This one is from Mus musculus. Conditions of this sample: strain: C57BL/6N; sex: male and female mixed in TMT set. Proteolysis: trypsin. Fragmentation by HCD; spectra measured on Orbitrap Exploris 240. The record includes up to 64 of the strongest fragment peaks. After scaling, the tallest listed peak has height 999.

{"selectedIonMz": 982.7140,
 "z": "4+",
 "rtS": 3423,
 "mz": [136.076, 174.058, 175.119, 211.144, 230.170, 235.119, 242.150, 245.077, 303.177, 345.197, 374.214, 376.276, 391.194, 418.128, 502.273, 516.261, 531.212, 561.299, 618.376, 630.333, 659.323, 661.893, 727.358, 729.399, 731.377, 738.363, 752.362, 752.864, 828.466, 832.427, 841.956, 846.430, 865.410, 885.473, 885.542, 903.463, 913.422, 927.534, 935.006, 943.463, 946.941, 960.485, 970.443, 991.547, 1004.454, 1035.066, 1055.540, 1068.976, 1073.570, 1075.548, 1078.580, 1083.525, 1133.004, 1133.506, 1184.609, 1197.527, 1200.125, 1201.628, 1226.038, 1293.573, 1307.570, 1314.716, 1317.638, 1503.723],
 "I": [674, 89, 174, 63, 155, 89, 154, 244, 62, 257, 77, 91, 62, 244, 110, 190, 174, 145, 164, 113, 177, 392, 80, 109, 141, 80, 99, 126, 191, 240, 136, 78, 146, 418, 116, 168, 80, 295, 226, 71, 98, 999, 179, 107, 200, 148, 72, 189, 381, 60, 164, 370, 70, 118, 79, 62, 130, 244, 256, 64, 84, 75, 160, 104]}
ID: [+229.1629]-N[+0.9840]GNPNGEGLPHWPEYDEQEGYLQIGATTQQAQR (prob. 98%)
Calculated mass: 3926.8299 Da | Organism: Mus musculus | Observed mass: 3926.827 Da | Order not shown by the fragments: G2-N3, P4-N5, G6-E7, P10-H11, P13-E14
Marked peaks: y9 at 960.485, imm Y at 136.076, y10 at 1073.570, b9 at 1083.525, b1 at 345.197, b20++ at 1226.038, y11 at 1201.628, internal DE at 245.077, y7 at 832.427, b16++ at 1004.454, b3 at 516.261, b17++ at 1068.976, b8 at 970.443, b11++ at 659.323, y1 at 175.119, y8 at 903.463, b11 at 1317.638, tag ion at 230.170, internal LQ at 242.150, b14++ at 865.410, y6 at 731.377, b12++ 13C at 752.864, b18++ 13C at 1133.506, y5 at 630.333, y4 at 502.273, b12 at 1503.723, b12++ at 752.362, b15++ at 946.941, internal PH at 235.119, b21++ at 1307.570, b5 at 727.358, b7 at 913.422, y11-NH3 at 1184.609, y3 at 374.214, y12 at 1314.716, y9-NH3 at 943.463, b18++ at 1133.004, internal LP at 211.144, y2 at 303.177, b19++ at 1197.527